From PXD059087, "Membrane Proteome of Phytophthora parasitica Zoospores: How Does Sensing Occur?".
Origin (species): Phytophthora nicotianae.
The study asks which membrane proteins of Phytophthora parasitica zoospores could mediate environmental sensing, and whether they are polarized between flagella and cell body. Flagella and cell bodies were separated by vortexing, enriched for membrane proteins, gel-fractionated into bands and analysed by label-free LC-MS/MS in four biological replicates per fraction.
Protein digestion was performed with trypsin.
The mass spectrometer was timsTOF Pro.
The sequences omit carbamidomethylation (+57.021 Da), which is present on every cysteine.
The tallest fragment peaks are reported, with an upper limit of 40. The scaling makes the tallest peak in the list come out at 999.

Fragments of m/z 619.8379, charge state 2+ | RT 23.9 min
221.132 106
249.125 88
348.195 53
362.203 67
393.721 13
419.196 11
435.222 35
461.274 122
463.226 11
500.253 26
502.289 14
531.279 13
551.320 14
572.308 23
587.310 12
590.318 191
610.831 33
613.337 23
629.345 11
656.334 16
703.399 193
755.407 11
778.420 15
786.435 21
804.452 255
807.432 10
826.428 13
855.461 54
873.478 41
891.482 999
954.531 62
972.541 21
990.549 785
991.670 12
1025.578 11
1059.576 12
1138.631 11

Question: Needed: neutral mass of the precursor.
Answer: With 1.00728 as the proton mass, (m/z − 1.00728) × 2 = 1237.661 Da.

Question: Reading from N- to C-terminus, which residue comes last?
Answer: Lysine, K.

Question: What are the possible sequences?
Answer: TFVSTIEVGSAK 99%

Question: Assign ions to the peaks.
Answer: 221.132 = a2; 249.125 = b2; 348.195 = b3; 362.203 = y4; 393.721 = y8-18(2+); 435.222 = b4; 461.274 = y5; 572.308 = y6-18; 590.318 = y6; 610.831 = prec-18(2+); 703.399 = y7; 786.435 = y8-18; 804.452 = y8; 873.478 = y9-18; 891.482 = y9; 972.541 = y10-18; 990.549 = y10

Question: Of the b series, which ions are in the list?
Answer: b2, b3 and b4.

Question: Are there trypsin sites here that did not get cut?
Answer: Zero.

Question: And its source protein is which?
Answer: Uncharacterized protein (AM587_10007398, A0A0W8CAT1), residues 119 to 130; number of other genes with the same peptide: 4.

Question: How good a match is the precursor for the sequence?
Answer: Taking 619.8350 as the calculated m/z, the error equals +4.7 ppm.